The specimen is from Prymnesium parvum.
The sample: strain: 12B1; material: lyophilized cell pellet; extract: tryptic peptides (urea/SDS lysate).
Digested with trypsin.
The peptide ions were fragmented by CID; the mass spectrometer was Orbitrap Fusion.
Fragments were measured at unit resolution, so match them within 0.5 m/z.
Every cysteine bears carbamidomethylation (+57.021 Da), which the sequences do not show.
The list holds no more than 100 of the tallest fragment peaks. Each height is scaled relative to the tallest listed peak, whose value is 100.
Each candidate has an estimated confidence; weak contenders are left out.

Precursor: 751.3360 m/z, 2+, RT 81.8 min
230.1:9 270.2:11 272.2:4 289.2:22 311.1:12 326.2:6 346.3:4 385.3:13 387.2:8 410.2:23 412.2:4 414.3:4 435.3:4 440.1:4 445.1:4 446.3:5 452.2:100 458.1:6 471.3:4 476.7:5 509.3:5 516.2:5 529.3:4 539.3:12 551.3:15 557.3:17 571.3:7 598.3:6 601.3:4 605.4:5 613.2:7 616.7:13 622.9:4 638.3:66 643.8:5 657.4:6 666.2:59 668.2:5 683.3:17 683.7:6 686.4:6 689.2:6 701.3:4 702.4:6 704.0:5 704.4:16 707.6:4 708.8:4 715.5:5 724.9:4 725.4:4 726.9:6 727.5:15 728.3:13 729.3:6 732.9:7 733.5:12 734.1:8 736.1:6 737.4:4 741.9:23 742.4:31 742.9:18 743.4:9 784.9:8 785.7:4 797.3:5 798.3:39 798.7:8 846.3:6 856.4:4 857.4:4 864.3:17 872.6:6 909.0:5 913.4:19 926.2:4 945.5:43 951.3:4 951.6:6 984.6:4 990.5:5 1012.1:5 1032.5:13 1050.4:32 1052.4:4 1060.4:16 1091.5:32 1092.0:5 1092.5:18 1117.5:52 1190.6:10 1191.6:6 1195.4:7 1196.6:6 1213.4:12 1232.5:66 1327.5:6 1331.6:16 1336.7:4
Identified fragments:
y2 289.2
y3 452.2
y4 551.3
y5 638.3
y6 798.3
y7 945.5
y8 1060.4
y9 1117.5
y10 1232.5
y10^2+ 616.7
y11 1331.6
y11^2+ 666.2
b3 270.2
b4 385.3
b6 557.3
b7 704.4
b8 864.3
b10 1050.4
b11 1213.4
b12 1327.5
y2-NH3 272.2
b6-H2O 539.3
b7-H2O 686.4
b8-H2O 846.3
b10-H2O 1032.5
a5 414.3
a6 529.3
precursor-H2O^2+ 742.4
Top hit: GIVDGDFCSVYNR
Est. probability: 99%
Calculated mass: 1500.6667 Da
Bond coverage: 11 of 12
Source protein: DNA damage-binding protein 1 (AB1Y20_023502, A0AB34JEM3)
Species: Prymnesium parvum
Precursor neutral mass: 1500.657 Da
Order taken from the database: G1-I2